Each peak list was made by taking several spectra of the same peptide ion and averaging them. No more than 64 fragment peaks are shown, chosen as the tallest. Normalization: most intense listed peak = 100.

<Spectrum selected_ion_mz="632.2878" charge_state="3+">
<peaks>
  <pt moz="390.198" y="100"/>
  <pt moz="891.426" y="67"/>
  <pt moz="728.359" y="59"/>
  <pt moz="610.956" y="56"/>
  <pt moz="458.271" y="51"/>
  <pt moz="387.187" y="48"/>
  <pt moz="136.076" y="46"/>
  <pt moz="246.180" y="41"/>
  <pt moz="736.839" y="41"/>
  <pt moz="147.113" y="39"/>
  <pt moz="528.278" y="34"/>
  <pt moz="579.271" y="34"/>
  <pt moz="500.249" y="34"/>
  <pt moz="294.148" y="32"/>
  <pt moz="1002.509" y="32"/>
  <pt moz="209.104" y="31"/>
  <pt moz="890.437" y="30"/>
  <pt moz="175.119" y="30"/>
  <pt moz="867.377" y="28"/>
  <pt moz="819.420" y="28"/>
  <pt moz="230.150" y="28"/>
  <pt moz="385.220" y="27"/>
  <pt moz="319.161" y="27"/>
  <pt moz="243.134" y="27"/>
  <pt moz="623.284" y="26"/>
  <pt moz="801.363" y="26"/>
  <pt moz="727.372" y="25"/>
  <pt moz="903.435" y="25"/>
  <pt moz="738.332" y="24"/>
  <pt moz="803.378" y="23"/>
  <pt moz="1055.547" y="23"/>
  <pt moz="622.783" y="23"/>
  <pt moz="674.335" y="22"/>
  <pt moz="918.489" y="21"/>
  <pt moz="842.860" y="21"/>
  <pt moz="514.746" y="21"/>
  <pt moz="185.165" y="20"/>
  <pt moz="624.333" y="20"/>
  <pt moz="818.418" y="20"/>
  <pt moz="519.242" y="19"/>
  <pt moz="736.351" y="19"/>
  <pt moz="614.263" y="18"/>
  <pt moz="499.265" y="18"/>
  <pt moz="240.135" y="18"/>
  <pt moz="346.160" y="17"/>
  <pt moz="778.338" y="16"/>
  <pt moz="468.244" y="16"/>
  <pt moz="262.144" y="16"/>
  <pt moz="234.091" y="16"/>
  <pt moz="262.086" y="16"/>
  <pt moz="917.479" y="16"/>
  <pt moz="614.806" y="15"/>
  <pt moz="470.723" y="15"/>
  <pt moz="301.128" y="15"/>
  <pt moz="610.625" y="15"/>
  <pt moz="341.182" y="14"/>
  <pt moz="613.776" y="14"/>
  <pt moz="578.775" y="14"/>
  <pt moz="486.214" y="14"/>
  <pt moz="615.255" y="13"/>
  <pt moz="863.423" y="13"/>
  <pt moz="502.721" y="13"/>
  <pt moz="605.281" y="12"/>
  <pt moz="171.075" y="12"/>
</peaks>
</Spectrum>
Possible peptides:
1. RLN[Deamidated]DVEYHESIDEM[Oxidation]K (very strong)
Modified residues: deamidation on N3 and oxidation on M14 | Formula: C79H123N21O31S | Calculated monoisotopic mass: 1893.8415 Da | Share of listed intensity explained: 43% | Cleavages seen: 10 of 14 | Taxon: Escherichia coli | Order taken from the database: R1-N3, V5-E6, I11-D12
Assignments:
* 891.426 = b7
* 728.359 = b6
* 610.956 = precursor-CH4SO^3
* 136.076 = immonium Y
* 736.839 = b12^2
* 147.113 = y1
* 579.271 = b9^2
* 500.249 = b4
* 294.148 = y2
* 867.377 = y7
* 230.150 = y2-CH4SO
* 385.220 = b3
* 623.284 = b10^2 13C
* 801.363 = b13^2
* 738.332 = y6
* 803.378 = y7-CH4SO
* 622.783 = b10^2
* 674.335 = y6-CH4SO
* 514.746 = b8^2
* 614.263 = b10-NH3^2
* 470.723 = y8-CH4SO^2
* 613.776 = b10-H2O^2
* 863.423 = a7
* 502.721 = y8^2

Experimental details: The sample was taken from Escherichia coli. Frag. method: HCD.